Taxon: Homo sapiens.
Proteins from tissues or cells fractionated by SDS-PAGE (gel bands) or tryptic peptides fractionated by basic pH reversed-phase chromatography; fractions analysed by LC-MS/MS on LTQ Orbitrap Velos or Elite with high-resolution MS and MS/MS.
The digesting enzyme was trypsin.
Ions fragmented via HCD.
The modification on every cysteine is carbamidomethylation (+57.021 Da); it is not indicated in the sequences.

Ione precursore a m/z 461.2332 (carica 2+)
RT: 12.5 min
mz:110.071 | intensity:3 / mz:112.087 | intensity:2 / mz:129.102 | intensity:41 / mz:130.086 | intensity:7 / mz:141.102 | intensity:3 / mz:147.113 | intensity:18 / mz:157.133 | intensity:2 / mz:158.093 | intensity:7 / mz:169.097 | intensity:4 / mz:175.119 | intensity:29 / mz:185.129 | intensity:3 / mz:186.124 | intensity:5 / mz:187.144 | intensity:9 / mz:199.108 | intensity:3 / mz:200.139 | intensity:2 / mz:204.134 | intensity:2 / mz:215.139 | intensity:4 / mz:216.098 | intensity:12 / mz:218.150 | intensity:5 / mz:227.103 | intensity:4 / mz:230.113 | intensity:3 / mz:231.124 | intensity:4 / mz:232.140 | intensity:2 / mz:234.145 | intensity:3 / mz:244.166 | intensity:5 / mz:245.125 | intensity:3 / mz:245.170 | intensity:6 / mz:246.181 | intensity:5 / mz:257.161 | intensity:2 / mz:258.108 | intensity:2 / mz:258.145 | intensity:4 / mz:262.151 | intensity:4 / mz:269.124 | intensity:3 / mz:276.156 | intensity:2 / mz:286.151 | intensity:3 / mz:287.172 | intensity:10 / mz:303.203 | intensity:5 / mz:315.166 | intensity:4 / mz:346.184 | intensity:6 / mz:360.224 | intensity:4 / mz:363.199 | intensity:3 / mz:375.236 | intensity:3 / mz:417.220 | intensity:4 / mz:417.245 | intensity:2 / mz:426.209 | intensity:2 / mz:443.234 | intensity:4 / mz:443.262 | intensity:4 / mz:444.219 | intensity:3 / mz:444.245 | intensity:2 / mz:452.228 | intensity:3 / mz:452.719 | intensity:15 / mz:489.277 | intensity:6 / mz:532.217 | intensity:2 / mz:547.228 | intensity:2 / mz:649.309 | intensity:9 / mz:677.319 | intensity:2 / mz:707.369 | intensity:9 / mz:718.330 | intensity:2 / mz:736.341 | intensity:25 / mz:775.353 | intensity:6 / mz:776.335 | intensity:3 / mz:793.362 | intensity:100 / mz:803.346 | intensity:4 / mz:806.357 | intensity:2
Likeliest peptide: KGSCNLSR
Reliability: 99%
Formula: C35H64N14O13S | Monoisotopic mass: 920.4498 Da | Share of listed intensity explained: 50% | Cleavages seen: 7 of 7 | Organism: Homo sapiens | Neutral mass: 920.452 Da
Ions assigned:
mz:110.071 | intensity:3 | annotation:unassigned / mz:112.087 | intensity:2 | annotation:imm R-NH3 / mz:129.102 | intensity:41 | annotation:unassigned / mz:130.086 | intensity:7 | annotation:unassigned / mz:141.102 | intensity:3 | annotation:unassigned / mz:147.113 | intensity:18 | annotation:unassigned / mz:157.133 | intensity:2 | annotation:unassigned / mz:158.093 | intensity:7 | annotation:y1-NH3 / mz:169.097 | intensity:4 | annotation:b2-NH3 / mz:175.119 | intensity:29 | annotation:y1 / mz:185.129 | intensity:3 | annotation:unassigned / mz:186.124 | intensity:5 | annotation:b2 / mz:187.144 | intensity:9 | annotation:unassigned / mz:199.108 | intensity:3 | annotation:unassigned / mz:200.139 | intensity:2 | annotation:unassigned / mz:204.134 | intensity:2 | annotation:unassigned / mz:215.139 | intensity:4 | annotation:unassigned / mz:216.098 | intensity:12 | annotation:unassigned / mz:218.150 | intensity:5 | annotation:unassigned / mz:227.103 | intensity:4 | annotation:unassigned / mz:230.113 | intensity:3 | annotation:unassigned / mz:231.124 | intensity:4 | annotation:unassigned / mz:232.140 | intensity:2 | annotation:unassigned / mz:234.145 | intensity:3 | annotation:unassigned / mz:244.166 | intensity:5 | annotation:unassigned / mz:245.125 | intensity:3 | annotation:y2-NH3 / mz:245.170 | intensity:6 | annotation:unassigned / mz:246.181 | intensity:5 | annotation:unassigned / mz:257.161 | intensity:2 | annotation:unassigned / mz:258.108 | intensity:2 | annotation:unassigned / mz:258.145 | intensity:4 | annotation:unassigned / mz:262.151 | intensity:4 | annotation:y2 / mz:269.124 | intensity:3 | annotation:unassigned / mz:276.156 | intensity:2 | annotation:unassigned / mz:286.151 | intensity:3 | annotation:unassigned / mz:287.172 | intensity:10 | annotation:unassigned / mz:303.203 | intensity:5 | annotation:unassigned / mz:315.166 | intensity:4 | annotation:internal NLS / mz:346.184 | intensity:6 | annotation:unassigned / mz:360.224 | intensity:4 | annotation:unassigned / mz:363.199 | intensity:3 | annotation:unassigned / mz:375.236 | intensity:3 | annotation:y3 / mz:417.220 | intensity:4 | annotation:unassigned / mz:417.245 | intensity:2 | annotation:unassigned / mz:426.209 | intensity:2 | annotation:unassigned / mz:443.234 | intensity:4 | annotation:unassigned / mz:443.262 | intensity:4 | annotation:unassigned / mz:444.219 | intensity:3 | annotation:unassigned / mz:444.245 | intensity:2 | annotation:unassigned / mz:452.228 | intensity:3 | annotation:p-H2O^2 / mz:452.719 | intensity:15 | annotation:p-NH3^2 / mz:489.277 | intensity:6 | annotation:y4 / mz:532.217 | intensity:2 | annotation:unassigned / mz:547.228 | intensity:2 | annotation:b5 / mz:649.309 | intensity:9 | annotation:y5 / mz:677.319 | intensity:2 | annotation:unassigned / mz:707.369 | intensity:9 | annotation:unassigned / mz:718.330 | intensity:2 | annotation:y6-H2O / mz:736.341 | intensity:25 | annotation:y6 / mz:775.353 | intensity:6 | annotation:y7-H2O / mz:776.335 | intensity:3 | annotation:y7-NH3 / mz:793.362 | intensity:100 | annotation:y7 / mz:803.346 | intensity:4 | annotation:unassigned / mz:806.357 | intensity:2 | annotation:unassigned